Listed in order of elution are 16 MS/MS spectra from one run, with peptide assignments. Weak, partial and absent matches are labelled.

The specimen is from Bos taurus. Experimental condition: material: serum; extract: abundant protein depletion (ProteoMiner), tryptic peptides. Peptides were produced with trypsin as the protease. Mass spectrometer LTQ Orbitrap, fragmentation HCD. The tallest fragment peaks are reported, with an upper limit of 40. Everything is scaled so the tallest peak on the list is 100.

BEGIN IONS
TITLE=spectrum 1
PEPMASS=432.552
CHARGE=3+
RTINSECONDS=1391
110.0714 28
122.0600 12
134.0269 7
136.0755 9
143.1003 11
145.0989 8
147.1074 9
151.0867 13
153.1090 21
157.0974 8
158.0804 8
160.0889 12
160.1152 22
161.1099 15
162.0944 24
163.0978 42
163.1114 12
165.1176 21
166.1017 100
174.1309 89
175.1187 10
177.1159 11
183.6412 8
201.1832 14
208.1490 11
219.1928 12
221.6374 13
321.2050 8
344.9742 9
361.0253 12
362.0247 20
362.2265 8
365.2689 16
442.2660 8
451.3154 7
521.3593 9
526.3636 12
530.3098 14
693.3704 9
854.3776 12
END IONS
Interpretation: [+304.2054]-HC[+58.0055]YNIQR (prob. 0.90)
Organism: Bos taurus
Fragment ions:
| m/z | ion |
|---|---|
| 175.1187 | y(1) |
| 530.3098 | y(4) |
| 693.3704 | y(5) |
| 854.3776 | y(6) |
| 442.2660 | b(1) |
| 221.6374 | b(1)(2+) |
| 110.0714 | H immonium |
| 136.0755 | Y immonium |

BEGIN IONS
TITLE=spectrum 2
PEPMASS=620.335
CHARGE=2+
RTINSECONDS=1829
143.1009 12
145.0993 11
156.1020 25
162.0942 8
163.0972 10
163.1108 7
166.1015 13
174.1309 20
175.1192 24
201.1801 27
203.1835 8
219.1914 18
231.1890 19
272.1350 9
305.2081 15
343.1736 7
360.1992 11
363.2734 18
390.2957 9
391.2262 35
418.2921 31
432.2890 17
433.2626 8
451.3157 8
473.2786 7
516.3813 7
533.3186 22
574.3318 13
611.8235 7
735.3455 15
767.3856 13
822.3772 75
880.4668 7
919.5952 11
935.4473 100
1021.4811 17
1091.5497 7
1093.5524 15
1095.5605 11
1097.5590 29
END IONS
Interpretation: [+304.2054]-ISC[+58.0055]TIANR (prob. 0.90)
Organism: Bos taurus
Fragment ions:
| m/z | ion |
|---|---|
| 175.1192 | y(1) |
| 360.1992 | y(3) |
| 473.2786 | y(4) |
| 574.3318 | y(5) |
| 735.3455 | y(6) |
| 822.3772 | y(7) |
| 418.2921 | b(1) |
| 767.3856 | b(4) |
| 880.4668 | b(5) |
| 272.1350 | y(2)-17 |
| 343.1736 | y(3)-17 |
| 390.2957 | a(1) |
| 611.8235 | prec-17(2+) |

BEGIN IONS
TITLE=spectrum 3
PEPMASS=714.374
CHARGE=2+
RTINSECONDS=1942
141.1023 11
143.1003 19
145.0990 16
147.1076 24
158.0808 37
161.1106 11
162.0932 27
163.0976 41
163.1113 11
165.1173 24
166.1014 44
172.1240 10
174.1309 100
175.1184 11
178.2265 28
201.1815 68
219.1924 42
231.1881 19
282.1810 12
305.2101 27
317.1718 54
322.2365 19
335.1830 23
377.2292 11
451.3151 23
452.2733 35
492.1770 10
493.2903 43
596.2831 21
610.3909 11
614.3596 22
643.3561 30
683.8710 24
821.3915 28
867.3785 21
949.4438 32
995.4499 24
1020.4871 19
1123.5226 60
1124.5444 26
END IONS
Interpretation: [+304.2054]-FSYGGC[+58.0055]K[+304.2054] (prob. 0.90)
Fragment ions:
| m/z | ion |
|---|---|
| 451.3151 | y(1) |
| 452.2733 | b(1) |
| 305.2101 | cleaved tag |

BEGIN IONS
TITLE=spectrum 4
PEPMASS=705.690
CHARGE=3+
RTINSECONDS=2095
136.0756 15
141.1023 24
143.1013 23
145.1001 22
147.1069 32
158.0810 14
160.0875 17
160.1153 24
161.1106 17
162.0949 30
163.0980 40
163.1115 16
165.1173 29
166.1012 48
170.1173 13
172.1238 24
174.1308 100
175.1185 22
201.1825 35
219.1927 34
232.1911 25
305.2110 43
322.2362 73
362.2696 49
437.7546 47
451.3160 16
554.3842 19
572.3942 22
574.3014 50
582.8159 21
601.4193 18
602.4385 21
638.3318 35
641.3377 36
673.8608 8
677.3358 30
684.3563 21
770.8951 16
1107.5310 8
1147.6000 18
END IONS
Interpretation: (itraq8)-RGLQDSADQVYQGAM(ox)R (prob. 0.90)
Calculated monoisotopic mass: 2114.0482 Da | Explained intensity: 24% | Organism: Bos taurus
Fragment ions:
| m/z | ion |
|---|---|
| 175.1185 | y(1) |
| 437.7546 | b(5)(2+) |
| 1147.6000 | b(8) |
| 574.3014 | b(8)(2+) |
| 638.3318 | b(9)(2+) |
| 677.3358 | y(6)-64 |
| 684.3563 | prec-64(3+) |
| 136.0756 | Y immonium |
| 305.2110 | cleaved tag |

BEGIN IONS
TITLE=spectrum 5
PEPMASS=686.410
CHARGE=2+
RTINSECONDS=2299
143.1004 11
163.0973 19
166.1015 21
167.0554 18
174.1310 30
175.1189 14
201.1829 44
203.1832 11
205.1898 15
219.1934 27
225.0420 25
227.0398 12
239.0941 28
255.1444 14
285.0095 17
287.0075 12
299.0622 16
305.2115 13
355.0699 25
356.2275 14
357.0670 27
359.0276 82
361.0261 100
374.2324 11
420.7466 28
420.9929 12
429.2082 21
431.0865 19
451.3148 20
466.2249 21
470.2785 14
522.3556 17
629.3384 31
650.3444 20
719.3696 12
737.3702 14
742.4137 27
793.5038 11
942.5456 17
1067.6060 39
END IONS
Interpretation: [+304.2054]-C[+58.0055]LASIAK[+304.2054] (prob. 0.90)
Organism: Bos taurus
Fragment ions:
| m/z | ion |
|---|---|
| 451.3148 | y(1) |
| 522.3556 | y(2) |
| 793.5038 | y(5) |
| 466.2249 | b(1) |
| 650.3444 | b(3) |
| 737.3702 | b(4) |
| 719.3696 | b(4)-18 |
| 305.2115 | cleaved tag |

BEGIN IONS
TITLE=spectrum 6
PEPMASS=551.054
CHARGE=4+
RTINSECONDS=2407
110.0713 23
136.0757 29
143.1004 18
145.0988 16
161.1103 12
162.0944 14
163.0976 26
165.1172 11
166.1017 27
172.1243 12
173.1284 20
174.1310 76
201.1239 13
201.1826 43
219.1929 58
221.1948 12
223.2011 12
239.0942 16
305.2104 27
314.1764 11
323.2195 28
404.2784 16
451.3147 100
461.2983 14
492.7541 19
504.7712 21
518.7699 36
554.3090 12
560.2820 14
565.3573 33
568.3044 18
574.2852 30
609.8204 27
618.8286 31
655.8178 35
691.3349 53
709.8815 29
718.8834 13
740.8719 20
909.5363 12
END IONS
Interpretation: (itraq8)-VTYSSGHVTLSAENK(itraq8) (prob. 0.99)
Calculated monoisotopic mass: 2200.1949 Da | Explained intensity: 37% | Organism: Bos taurus
Fragment ions:
| m/z | ion |
|---|---|
| 451.3147 | y(1) |
| 565.3573 | y(2) |
| 404.2784 | b(1) |
| 518.7699 | b(7)(2+) |
| 568.3044 | b(8)(2+) |
| 618.8286 | b(9)(2+) |
| 718.8834 | b(11)(2+) |
| 609.8204 | b(9)-18(2+) |
| 709.8815 | b(11)-18(2+) |
| 110.0713 | H immonium |
| 136.0757 | Y immonium |
| 305.2104 | cleaved tag |

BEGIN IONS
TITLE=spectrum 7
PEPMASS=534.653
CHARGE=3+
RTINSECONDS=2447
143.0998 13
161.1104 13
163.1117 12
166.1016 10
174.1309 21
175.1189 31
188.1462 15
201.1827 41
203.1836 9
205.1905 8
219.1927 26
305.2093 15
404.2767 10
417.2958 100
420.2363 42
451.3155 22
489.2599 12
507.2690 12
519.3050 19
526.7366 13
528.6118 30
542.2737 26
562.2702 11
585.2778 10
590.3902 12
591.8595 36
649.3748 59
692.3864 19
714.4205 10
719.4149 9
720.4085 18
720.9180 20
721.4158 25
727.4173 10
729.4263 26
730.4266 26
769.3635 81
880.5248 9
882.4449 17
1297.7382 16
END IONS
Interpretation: (itraq8)-DSFDIIK(itraq8)R (prob. 0.99)
Calculated monoisotopic mass: 1600.9398 Da | Explained intensity: 40% | Organism: Bos taurus
Fragment ions:
| m/z | ion |
|---|---|
| 175.1189 | y(1) |
| 417.2958 | y(4)(2+) |
| 591.8595 | y(7)(2+) |
| 420.2363 | b(1) |
| 507.2690 | b(2) |
| 769.3635 | b(4) |
| 882.4449 | b(5) |
| 714.4205 | b(7)(2+) |
| 590.3902 | y(2)-17 |
| 489.2599 | b(2)-18 |
| 305.2093 | cleaved tag |

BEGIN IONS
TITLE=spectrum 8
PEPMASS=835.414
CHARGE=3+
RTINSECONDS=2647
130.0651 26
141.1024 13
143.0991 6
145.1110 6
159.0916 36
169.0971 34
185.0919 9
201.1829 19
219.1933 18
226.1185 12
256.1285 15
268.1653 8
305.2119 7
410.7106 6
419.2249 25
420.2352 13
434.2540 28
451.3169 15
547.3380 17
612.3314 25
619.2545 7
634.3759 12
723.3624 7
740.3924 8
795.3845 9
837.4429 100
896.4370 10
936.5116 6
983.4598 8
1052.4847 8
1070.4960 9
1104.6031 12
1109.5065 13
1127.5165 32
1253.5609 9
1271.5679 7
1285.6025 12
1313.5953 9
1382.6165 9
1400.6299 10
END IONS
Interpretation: [+304.2054]-ELSC[+58.0055]TSSGWSPAVPQC[+58.0055]K[+304.2054] (prob. 0.90)
Fragment ions:
| m/z | ion |
|---|---|
| 451.3169 | y(1) |
| 612.3314 | y(2) |
| 740.3924 | y(3) |
| 837.4429 | y(4) |
| 419.2249 | y(4)(2+) |
| 936.5116 | y(5) |
| 1104.6031 | y(7) |
| 434.2540 | b(1) |
| 547.3380 | b(2) |
| 634.3759 | b(3) |
| 795.3845 | b(4) |
| 896.4370 | b(5) |
| 983.4598 | b(6) |
| 1070.4960 | b(7) |
| 1127.5165 | b(8) |
| 1313.5953 | b(9) |
| 1400.6299 | b(10) |
| 723.3624 | y(3)-17 |
| 410.7106 | y(4)-17(2+) |
| 1052.4847 | b(7)-18 |
| 1109.5065 | b(8)-18 |
| 1382.6165 | b(10)-18 |
| 1285.6025 | a(9) |
| 141.1024 | int(PA-28) |
| 169.0971 | int(PA) |
| 185.0919 | int(SP) |
| 226.1185 | int(PQ) |
| 256.1285 | int(SPA) |
| 268.1653 | int(PAV) |
| 159.0916 | W immonium |
| 305.2119 | cleaved tag |

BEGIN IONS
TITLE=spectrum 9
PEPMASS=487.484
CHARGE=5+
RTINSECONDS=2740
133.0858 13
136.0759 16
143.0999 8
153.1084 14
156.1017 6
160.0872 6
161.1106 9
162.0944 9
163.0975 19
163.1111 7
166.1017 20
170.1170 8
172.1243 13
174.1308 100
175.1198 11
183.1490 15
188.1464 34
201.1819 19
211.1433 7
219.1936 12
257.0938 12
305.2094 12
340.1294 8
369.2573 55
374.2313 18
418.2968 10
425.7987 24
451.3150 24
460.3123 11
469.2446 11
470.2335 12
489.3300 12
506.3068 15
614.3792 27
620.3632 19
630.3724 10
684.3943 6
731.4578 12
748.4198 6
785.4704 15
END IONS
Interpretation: [+304.2054]-K[+304.2054]IC[+58.0055]LDQQNPLYK[+304.2054] (prob. 0.90)
Fragment ions:
| m/z | ion |
|---|---|
| 451.3150 | y(1) |
| 614.3792 | y(2) |
| 369.2573 | b(1)(2+) |
| 425.7987 | b(2)(2+) |
| 506.3068 | b(3)(2+) |
| 620.3632 | b(5)(2+) |
| 684.3943 | b(6)(2+) |
| 748.4198 | b(7)(2+) |
| 136.0759 | Y immonium |
| 305.2094 | cleaved tag |

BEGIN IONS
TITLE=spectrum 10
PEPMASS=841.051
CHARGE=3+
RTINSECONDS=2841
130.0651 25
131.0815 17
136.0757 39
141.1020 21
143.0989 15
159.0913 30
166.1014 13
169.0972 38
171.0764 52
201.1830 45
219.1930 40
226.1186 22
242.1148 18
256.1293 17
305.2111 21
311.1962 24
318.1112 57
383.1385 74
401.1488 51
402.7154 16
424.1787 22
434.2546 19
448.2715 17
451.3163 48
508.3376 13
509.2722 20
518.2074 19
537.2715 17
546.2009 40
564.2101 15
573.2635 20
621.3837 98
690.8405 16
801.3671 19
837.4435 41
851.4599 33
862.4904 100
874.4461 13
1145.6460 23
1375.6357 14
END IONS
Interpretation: [+304.2054]-NRNDVFSENM[+15.9949]FC[+58.0055]AGNPATR (prob. 0.60)
Fragment ions:
| m/z | ion |
|---|---|
| 402.7154 | b(4)(2+) |
| 690.8405 | b(9)(2+) |
| 305.2111 | cleaved tag |

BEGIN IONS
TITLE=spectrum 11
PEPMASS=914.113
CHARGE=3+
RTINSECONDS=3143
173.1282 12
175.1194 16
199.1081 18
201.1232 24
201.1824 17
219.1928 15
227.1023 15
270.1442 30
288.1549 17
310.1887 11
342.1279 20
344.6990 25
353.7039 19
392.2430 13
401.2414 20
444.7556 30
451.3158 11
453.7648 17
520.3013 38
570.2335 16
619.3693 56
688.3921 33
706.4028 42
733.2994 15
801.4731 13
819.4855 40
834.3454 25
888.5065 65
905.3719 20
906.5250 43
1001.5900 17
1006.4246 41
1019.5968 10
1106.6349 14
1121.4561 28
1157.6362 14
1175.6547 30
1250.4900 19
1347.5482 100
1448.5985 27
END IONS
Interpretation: [+304.2054]-SQVSLSLSSLTPEDSATYYC[+58.0055]AR (prob. 0.90)
Fragment ions:
| m/z | ion |
|---|---|
| 175.1194 | y(1) |
| 570.2335 | y(4) |
| 733.2994 | y(5) |
| 834.3454 | y(6) |
| 905.3719 | y(7) |
| 392.2430 | b(1) |
| 520.3013 | b(2) |
| 619.3693 | b(3) |
| 706.4028 | b(4) |
| 819.4855 | b(5) |
| 906.5250 | b(6) |
| 1019.5968 | b(7) |
| 1106.6349 | b(8) |
| 688.3921 | b(4)-18 |
| 801.4731 | b(5)-18 |
| 888.5065 | b(6)-18 |
| 1001.5900 | b(7)-18 |
| 1175.6547 | b(9)-18 |
| 173.1282 | int(SL-28) |
| 199.1081 | int(TP) |
| 201.1232 | int(SL) |
| 227.1023 | int(PE) |
| 270.1442 | int(SLS-18) |
| 288.1549 | int(SLS) |
| 342.1279 | int(PED) |
| 401.2414 | int(SLSL) |

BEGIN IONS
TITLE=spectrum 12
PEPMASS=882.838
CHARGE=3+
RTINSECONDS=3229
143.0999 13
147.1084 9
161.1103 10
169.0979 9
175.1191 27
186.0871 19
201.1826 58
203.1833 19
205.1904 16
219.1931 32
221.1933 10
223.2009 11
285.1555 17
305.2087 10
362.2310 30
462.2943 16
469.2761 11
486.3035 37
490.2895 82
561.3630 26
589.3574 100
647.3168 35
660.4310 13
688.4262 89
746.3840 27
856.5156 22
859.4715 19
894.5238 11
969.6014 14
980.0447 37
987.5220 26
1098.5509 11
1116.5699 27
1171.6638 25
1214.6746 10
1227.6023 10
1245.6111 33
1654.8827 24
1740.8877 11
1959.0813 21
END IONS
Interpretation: [+304.2054]-GQVVPALK[+304.2054]EEQLVC[+58.0055]PITR (prob. 0.90)
Organism: Bos taurus
Fragment ions:
| m/z | ion |
|---|---|
| 175.1191 | y(1) |
| 486.3035 | y(4) |
| 647.3168 | y(5) |
| 746.3840 | y(6) |
| 859.4715 | y(7) |
| 987.5220 | y(8) |
| 1116.5699 | y(9) |
| 1245.6111 | y(10) |
| 1959.0813 | y(14) |
| 980.0447 | y(14)(2+) |
| 362.2310 | b(1) |
| 490.2895 | b(2) |
| 589.3574 | b(3) |
| 688.4262 | b(4) |
| 856.5156 | b(6) |
| 969.6014 | b(7) |
| 894.5238 | b(11)(2+) |
| 469.2761 | y(4)-17 |
| 1098.5509 | y(9)-18 |
| 1227.6023 | y(10)-18 |
| 462.2943 | a(2) |
| 561.3630 | a(3) |
| 660.4310 | a(4) |
| 169.0979 | int(PA) |

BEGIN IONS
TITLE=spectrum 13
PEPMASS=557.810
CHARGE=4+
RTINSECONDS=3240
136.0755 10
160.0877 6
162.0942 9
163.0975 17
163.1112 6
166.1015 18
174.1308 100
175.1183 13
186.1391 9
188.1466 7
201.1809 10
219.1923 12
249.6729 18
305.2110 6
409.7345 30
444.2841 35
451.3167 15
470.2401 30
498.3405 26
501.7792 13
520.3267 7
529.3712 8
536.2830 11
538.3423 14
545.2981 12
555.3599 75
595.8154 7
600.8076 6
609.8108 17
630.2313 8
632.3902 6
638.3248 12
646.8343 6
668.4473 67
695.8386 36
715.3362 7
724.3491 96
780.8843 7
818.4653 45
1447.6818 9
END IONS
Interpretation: (itraq8)-RLEDPSSEGDGILGPIIR (prob. 0.99)
Calculated monoisotopic mass: 2227.2115 Da | Explained intensity: 61% | Organism: Bos taurus
Fragment ions:
| m/z | ion |
|---|---|
| 175.1183 | y(1) |
| 498.3405 | y(4) |
| 249.6729 | y(4)(2+) |
| 555.3599 | y(5) |
| 668.4473 | y(6) |
| 818.4653 | b(4) |
| 409.7345 | b(4)(2+) |
| 501.7792 | b(6)(2+) |
| 545.2981 | b(7)(2+) |
| 609.8108 | b(8)(2+) |
| 638.3248 | b(9)(2+) |
| 695.8386 | b(10)(2+) |
| 1447.6818 | b(11) |
| 724.3491 | b(11)(2+) |
| 780.8843 | b(12)(2+) |
| 538.3423 | y(5)-17 |
| 536.2830 | b(7)-18(2+) |
| 600.8076 | b(8)-18(2+) |
| 715.3362 | b(11)-18(2+) |
| 305.2110 | cleaved tag |

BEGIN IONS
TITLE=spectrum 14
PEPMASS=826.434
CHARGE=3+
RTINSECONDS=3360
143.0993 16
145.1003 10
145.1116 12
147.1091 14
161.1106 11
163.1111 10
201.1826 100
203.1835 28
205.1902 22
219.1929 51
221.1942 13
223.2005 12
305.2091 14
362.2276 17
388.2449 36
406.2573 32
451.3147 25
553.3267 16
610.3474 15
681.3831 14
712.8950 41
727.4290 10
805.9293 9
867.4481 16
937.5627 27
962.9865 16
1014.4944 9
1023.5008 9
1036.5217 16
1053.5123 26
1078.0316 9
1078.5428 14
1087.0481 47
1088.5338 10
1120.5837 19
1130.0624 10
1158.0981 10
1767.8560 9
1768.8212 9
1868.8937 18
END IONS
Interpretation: [+304.2054]-TFGAGEADC[+58.0055]GLRPLFEK[+304.2054] (prob. 0.90)
Organism: Bos taurus
Fragment ions:
| m/z | ion |
|---|---|
| 451.3147 | y(1) |
| 727.4290 | y(3) |
| 937.5627 | y(5) |
| 712.8950 | y(9)(2+) |
| 805.9293 | y(11)(2+) |
| 962.9865 | y(15)(2+) |
| 1036.5217 | y(16)(2+) |
| 406.2573 | b(1) |
| 553.3267 | b(2) |
| 610.3474 | b(3) |
| 681.3831 | b(4) |
| 867.4481 | b(6) |
| 1053.5123 | b(8) |
| 305.2091 | cleaved tag |

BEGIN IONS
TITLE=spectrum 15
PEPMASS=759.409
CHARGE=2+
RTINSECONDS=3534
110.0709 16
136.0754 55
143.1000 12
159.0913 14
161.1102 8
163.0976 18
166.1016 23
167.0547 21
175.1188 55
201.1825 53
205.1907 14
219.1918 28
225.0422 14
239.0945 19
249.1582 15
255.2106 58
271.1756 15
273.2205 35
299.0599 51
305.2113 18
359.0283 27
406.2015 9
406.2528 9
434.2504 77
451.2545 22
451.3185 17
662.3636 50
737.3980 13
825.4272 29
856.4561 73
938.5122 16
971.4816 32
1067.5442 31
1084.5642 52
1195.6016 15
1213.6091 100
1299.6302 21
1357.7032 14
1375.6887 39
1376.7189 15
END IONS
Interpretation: (itraq8)-EIDYLEYLR (prob. 0.99)
Calculated monoisotopic mass: 1516.8080 Da | Explained intensity: 42% | Organism: Bos taurus
Fragment ions:
| m/z | ion |
|---|---|
| 175.1188 | y(1) |
| 856.4561 | y(6) |
| 971.4816 | y(7) |
| 1084.5642 | y(8) |
| 434.2504 | b(1) |
| 662.3636 | b(3) |
| 825.4272 | b(4) |
| 938.5122 | b(5) |
| 1067.5442 | b(6) |
| 271.1756 | y(2)-17 |
| 136.0754 | Y immonium |
| 305.2113 | cleaved tag |

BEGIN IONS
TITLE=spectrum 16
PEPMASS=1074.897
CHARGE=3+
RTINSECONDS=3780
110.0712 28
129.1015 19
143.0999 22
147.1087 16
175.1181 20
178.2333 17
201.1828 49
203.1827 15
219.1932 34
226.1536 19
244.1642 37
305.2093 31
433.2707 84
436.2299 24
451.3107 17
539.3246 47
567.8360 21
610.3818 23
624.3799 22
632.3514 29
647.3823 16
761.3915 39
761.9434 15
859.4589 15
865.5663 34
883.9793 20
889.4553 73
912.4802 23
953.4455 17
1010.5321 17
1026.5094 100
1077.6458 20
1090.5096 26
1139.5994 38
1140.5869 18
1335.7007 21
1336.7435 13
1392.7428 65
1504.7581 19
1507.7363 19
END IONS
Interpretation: (itraq8)-QK(itraq8)PDGIFQEDGPVIHQEM(ox)IGGFR (prob. 0.99)
Calculated monoisotopic mass: 3221.6753 Da | Explained intensity: 52%
Fragment ions:
| m/z | ion |
|---|---|
| 175.1181 | y(1) |
| 436.2299 | y(4) |
| 953.4455 | y(8) |
| 1090.5096 | y(9) |
| 433.2707 | b(1) |
| 865.5663 | b(2) |
| 1077.6458 | b(4) |
| 539.3246 | b(4)(2+) |
| 567.8360 | b(5)(2+) |
| 624.3799 | b(6)(2+) |
| 761.9434 | b(8)(2+) |
| 883.9793 | b(10)(2+) |
| 912.4802 | b(11)(2+) |
| 1010.5321 | b(13)(2+) |
| 632.3514 | y(6)-64 |
| 761.3915 | y(7)-64 |
| 1026.5094 | y(9)-64 |
| 110.0712 | H immonium |
| 305.2093 | cleaved tag |